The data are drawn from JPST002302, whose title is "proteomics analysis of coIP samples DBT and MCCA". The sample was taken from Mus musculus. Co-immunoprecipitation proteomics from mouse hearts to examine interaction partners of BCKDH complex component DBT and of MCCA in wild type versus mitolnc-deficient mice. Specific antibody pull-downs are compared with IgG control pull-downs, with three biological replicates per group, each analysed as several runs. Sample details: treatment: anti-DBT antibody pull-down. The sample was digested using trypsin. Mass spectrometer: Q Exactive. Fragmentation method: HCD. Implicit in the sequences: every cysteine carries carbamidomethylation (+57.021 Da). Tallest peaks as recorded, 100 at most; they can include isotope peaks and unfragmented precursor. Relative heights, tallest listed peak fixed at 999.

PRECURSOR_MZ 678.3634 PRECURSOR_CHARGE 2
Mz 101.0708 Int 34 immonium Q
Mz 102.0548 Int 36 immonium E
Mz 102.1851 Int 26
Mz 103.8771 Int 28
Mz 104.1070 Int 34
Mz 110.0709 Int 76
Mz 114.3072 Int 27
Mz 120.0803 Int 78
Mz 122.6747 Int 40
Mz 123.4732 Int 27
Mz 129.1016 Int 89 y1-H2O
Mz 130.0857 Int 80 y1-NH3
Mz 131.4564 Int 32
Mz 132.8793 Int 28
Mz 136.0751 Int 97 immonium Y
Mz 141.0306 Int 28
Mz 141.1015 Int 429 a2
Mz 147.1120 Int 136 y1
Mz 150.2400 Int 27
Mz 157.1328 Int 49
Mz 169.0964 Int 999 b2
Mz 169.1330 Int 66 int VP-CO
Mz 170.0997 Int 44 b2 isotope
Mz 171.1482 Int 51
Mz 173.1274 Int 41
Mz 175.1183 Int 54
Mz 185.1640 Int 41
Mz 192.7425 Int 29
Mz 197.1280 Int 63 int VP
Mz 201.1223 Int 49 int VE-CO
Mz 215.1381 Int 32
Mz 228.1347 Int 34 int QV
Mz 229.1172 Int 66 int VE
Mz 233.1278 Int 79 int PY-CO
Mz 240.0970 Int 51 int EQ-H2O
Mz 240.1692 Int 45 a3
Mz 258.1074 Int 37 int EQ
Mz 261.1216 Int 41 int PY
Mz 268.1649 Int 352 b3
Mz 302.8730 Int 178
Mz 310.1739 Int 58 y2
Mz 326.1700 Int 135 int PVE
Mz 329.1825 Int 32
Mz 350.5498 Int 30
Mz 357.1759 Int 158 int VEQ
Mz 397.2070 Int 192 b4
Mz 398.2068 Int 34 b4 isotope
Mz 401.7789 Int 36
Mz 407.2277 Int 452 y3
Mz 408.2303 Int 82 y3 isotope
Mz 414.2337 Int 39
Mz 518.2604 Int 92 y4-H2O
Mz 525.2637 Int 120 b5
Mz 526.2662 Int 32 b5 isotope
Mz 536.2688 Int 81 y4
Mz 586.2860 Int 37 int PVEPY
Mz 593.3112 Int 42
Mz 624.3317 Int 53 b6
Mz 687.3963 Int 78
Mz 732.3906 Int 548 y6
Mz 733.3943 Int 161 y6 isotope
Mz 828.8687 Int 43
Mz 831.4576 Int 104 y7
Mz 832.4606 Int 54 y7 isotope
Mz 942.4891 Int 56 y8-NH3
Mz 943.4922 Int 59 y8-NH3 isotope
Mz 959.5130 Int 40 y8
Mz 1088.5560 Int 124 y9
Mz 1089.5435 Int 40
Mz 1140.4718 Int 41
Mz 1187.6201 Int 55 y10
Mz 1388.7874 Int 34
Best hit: [+26.0157]-AAVEQVPVEPYK (good)
Mods: an acetaldehyde adduct on the N-terminus
Matched intensity: 81%
Bond coverage: 9 of 11
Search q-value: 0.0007
From protein: 2-oxoisovalerate dehydrogenase subunit beta, mitochondrial (Bckdhb, Q6P3A8)
Location: 244-255
Precursor neutral mass: 1354.712 Da